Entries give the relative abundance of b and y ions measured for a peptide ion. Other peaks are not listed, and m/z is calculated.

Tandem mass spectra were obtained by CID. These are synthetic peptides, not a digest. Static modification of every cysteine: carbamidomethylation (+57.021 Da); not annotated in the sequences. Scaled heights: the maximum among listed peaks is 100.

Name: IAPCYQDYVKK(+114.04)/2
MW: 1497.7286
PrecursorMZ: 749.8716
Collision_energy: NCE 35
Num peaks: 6
389.25 1 y2
651.38 2 y4
657.81 100 y9^2+
693.33 4 y10^2+
1057.53 1 y7
1314.61 1 y9

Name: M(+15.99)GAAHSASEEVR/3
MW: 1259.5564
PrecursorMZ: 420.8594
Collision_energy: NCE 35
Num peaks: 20
175.12 13 y1
205.06 13 b2
242.60 13 b5^2+
274.19 73 y2
276.10 20 b3
286.12 13 b6^2+
310.16 27 y5^2+
321.64 20 b7^2+
365.15 7 b8^2+
389.19 20 y7^2+
403.23 53 y3
484.20 27 b5
493.24 73 y9^2+
494.20 47 b10^2+
528.76 47 y10^2+
532.27 33 y4
557.27 100 y11^2+
619.30 53 y5
690.34 13 y6
777.37 13 y7

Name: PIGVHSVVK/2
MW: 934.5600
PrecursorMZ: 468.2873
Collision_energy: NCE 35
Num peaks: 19
147.11 4 y1
211.14 14 b2
246.18 4 y2
268.17 4 b3
345.25 3 y3
345.70 2 b7^2+
363.22 8 y7^2+
367.23 9 b4
395.23 4 b8^2+
419.76 16 y8^2+
432.28 12 y4
504.29 5 b5
569.34 22 y5
591.32 2 b6
668.41 4 y6
690.39 6 b7
725.43 100 y7
789.46 15 b8
838.51 7 y8

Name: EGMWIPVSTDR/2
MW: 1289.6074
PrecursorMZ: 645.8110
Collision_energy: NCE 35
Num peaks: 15
318.11 3 b3
391.19 2 y3
478.23 5 y4
487.26 5 y8^2+
504.19 7 b4
552.78 2 y9^2+
577.29 2 y5
581.29 1 y10^2+
617.28 44 b5
674.35 100 y6
787.43 14 y7
813.40 2 b7
973.51 7 y8
1116.50 1 b10
1161.57 1 y10

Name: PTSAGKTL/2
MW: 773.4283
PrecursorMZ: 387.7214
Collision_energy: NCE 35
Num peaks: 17
132.10 4 y1
199.11 38 b2
233.15 19 y2
271.65 1 b6^2+
286.14 4 b3
288.67 2 y6^2+
322.17 19 b7^2+
339.20 5 y7^2+
357.18 8 b4
361.24 5 y3
414.20 2 b5
418.27 12 y4
489.30 9 y5
542.29 39 b6
576.34 100 y6
643.34 5 b7
677.38 23 y7

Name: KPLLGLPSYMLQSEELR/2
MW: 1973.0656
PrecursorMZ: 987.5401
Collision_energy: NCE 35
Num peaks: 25
339.24 3 b3
417.25 1 y3
452.32 5 b4
509.34 4 b5
622.43 28 b6
633.32 2 y5
676.83 1 y11^2+
761.38 3 y6
874.46 4 y7
923.49 9 y16^2+
969.58 6 b9
1005.50 4 y8
1100.62 2 b10
1168.57 2 y9
1213.70 2 b11
1255.60 3 y10
1341.76 2 b12
1352.65 100 y11
1465.74 6 y12
1522.76 20 y13
1557.83 2 b14
1635.84 13 y14
1686.88 3 b15
1748.93 4 y15
1845.98 2 y16

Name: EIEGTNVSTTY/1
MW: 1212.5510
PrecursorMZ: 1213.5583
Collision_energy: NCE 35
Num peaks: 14
372.18 4 b3
384.18 6 y3
471.21 2 y4
530.25 4 b5
570.28 10 y5
644.29 12 b6
684.32 15 y6
743.36 100 b7
785.37 6 y7
830.39 31 b8
842.39 17 y8
931.44 31 b9
971.43 40 y9
1032.48 88 b10